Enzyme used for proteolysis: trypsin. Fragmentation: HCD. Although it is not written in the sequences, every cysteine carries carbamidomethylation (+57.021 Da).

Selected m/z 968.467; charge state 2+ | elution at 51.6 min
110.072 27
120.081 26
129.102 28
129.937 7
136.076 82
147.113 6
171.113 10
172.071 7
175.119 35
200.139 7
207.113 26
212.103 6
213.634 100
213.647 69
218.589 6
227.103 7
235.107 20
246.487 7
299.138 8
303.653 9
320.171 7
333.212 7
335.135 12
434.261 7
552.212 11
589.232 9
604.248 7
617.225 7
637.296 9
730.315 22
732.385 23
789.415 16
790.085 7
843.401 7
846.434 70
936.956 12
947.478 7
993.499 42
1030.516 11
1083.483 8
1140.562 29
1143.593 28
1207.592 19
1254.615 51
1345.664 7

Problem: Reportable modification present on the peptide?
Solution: No.

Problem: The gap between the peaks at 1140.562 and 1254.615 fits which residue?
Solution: For a gap of 114.053, the match is asparagine (N), with residue mass 114.043.

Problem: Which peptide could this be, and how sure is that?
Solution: {"AYYGNINFFGGPSNTSVK": "firm"}

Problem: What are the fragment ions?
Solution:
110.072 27 ?
120.081 26 F immonium
129.102 28 y1-H2O
129.937 7 ?
136.076 82 Y immonium
147.113 6 y1
171.113 10 ?
172.071 7 GN internal
175.119 35 ?
200.139 7 ?
207.113 26 a2
212.103 6 GGP internal
213.634 100 ?
213.647 69 ?
218.589 6 ?
227.103 7 ?
235.107 20 b2
246.487 7 ?
299.138 8 PSN internal
303.653 9 ?
320.171 7 ?
333.212 7 y3
335.135 12 YGN internal
434.261 7 y4
552.212 11 b5-NH3
589.232 9 ?
604.248 7 ?
617.225 7 ?
637.296 9 ?
730.315 22 ?
732.385 23 y7
789.415 16 y8
790.085 7 ?
843.401 7 ?
846.434 70 y9
936.956 12 ?
947.478 7 ?
993.499 42 y10
1030.516 11 ?
1083.483 8 ?
1140.562 29 y11
1143.593 28 ?
1207.592 19 ?
1254.615 51 y12
1345.664 7 ?

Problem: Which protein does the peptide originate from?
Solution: DNA polymerase epsilon subunit 2 (POLE2, P56282, Homo sapiens), residues 253 to 270.

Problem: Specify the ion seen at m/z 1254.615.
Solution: m/z 1254.615: y12, the last 12 residues (NFFGGPSNTSVK), charge 1+.

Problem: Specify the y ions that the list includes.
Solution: y1, y3, y4, y7, y8, y9, y10, y11 and y12.